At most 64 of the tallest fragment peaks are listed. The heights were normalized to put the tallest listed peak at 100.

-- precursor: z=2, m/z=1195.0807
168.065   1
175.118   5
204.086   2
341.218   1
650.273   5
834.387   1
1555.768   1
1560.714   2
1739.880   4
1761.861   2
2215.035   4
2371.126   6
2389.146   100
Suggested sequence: IVNGEDAIPGSWPWQVSLQDR + a sodium ion in place of a proton (+21.982 Da) (site open) [low]
Interpreted peaks: y1 (175.12); y13 (1555.77); y15 (1739.88); b6 (650.27); b8 (834.39); b20 (2215.04); prec (2389.15)

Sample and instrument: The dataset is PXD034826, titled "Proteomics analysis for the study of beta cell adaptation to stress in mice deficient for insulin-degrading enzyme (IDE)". Sample source (organism): Mus musculus. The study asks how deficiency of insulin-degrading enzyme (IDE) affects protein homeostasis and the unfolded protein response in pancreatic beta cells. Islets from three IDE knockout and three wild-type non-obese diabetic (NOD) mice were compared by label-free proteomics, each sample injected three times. Sample details: strain: NOD; material: pancreatic islets. Digestion protease: trypsin. The instrument was timsTOF. Fragments with a clear isotope pattern were recalculated as singly charged ions.